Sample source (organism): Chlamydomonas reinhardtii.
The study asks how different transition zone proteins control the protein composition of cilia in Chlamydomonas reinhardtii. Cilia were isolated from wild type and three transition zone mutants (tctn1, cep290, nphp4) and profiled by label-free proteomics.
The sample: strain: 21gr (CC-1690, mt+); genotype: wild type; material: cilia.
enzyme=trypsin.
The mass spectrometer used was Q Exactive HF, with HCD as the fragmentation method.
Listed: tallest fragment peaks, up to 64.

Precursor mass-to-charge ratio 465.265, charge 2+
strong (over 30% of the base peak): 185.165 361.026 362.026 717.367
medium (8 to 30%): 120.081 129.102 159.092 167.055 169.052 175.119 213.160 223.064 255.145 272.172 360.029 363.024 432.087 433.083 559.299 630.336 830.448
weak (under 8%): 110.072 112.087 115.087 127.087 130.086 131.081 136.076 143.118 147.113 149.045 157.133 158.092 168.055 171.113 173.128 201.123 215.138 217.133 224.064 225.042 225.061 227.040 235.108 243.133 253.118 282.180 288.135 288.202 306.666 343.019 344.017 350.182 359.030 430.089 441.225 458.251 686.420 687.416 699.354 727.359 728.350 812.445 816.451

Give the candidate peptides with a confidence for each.
  VLSATWPR: 99%

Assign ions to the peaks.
{"175.119": "y1", "272.172": "y2", "458.251": "y3", "559.299": "y4", "630.336": "y5", "717.367": "y6", "830.448": "y7", "213.160": "b2", "158.092": "y1-NH3", "255.145": "y2-NH3", "441.225": "y3-NH3", "306.666": "y5-H2O(2+)", "699.354": "y6-H2O", "350.182": "y6-H2O(2+)", "812.445": "y7-H2O", "282.180": "b3-H2O", "185.165": "a2", "173.128": "int. LS-CO", "201.123": "int. LS", "288.135": "int. TW", "112.087": "R-NH3 immonium", "159.092": "W immonium"}

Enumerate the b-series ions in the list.
b2.

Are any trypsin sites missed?
Missed cleavages: none.

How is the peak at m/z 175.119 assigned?
At m/z 175.119: y1, corresponding to the last residue (R), charge 1+.

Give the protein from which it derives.
Cilia- and flagella-associated protein 43 (CFAP43, A8JAF2), residues 565 to 572; the same sequence is also encoded elsewhere (other genes: 1).